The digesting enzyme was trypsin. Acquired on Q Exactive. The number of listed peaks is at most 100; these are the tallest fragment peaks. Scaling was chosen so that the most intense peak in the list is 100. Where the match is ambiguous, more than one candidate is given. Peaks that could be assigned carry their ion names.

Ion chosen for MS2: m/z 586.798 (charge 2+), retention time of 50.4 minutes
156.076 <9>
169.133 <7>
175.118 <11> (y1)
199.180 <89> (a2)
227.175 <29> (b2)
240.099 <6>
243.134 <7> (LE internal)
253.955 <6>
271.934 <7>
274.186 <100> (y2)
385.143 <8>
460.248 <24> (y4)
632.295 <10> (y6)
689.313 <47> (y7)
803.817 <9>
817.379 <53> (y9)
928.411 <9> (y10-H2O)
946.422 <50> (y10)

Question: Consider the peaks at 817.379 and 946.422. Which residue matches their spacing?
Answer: The difference is 129.043, which corresponds to glutamate (E), residue mass 129.043.

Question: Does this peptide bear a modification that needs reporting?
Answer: No reportable modification.

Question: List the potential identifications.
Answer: LLEGAGGDADVR 99%

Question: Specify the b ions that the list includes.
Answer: b2.

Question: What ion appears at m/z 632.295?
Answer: The signal at m/z 632.295 is annotated y6: the last 6 residues (GDADVR), charge 1+.

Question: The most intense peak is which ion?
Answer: m/z 274.186 is due to y2, that is, the last 2 residues (VR), charge 1+.